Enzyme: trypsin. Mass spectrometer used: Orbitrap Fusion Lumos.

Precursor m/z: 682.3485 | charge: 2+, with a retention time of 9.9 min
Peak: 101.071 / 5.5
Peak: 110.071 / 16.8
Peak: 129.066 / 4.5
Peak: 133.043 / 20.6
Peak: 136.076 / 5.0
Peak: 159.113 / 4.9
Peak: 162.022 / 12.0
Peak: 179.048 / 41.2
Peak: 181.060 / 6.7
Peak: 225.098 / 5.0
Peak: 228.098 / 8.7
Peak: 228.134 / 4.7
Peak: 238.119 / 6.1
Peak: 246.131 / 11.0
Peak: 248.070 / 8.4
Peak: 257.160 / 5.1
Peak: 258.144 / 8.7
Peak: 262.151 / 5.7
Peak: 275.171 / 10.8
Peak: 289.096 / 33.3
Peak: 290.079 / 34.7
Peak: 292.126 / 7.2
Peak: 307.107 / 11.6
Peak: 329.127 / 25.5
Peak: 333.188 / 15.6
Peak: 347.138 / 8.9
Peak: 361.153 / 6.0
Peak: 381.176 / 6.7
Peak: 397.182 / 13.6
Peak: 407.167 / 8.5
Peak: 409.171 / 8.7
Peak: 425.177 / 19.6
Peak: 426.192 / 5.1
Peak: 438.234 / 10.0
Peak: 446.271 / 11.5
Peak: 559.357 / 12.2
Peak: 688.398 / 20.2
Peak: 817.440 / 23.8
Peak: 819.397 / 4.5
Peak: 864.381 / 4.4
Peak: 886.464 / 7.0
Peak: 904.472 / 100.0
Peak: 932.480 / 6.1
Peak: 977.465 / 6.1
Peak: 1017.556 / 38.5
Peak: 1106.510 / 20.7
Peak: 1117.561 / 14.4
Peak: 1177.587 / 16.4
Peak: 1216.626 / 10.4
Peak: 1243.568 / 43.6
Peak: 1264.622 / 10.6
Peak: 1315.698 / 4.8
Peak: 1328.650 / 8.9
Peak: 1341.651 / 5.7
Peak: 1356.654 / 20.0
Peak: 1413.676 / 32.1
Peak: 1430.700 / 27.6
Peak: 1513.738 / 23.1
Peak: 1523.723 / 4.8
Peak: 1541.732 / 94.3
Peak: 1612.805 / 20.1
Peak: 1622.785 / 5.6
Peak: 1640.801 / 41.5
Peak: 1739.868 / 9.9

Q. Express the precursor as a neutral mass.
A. 1362.682 Da, obtained as 2 × (m/z − 1.00728).

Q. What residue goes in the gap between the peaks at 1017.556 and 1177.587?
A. Peak-to-peak difference 160.031; matches cysteine (C) with carbamidomethylation, residue mass 160.031.

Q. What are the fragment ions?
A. 262.15: y2, 333.19: y3, 446.27: y4, 559.36: y5, 688.40: y6, 817.44: y7, 904.47: y8, 1017.56: y9, 1177.59: y10, 1264.62: y11, 347.14: b3, 886.46: y8-H2O, 329.13: b3-H2O, 159.11: a2, 361.15: SC[Carbamidomethyl]L internal, 133.04: imm. C(cam)

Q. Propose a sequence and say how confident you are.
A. VSC[Carbamidomethyl]LSEELIASR
Confidence: 99%

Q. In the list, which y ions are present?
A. y2, y3, y4, y5, y6, y7, y8, y9, y10 and y11.

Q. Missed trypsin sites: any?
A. Zero missed sites.

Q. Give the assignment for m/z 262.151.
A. Peak m/z 262.151 -> y2: the last 2 residues (SR), charge 1+.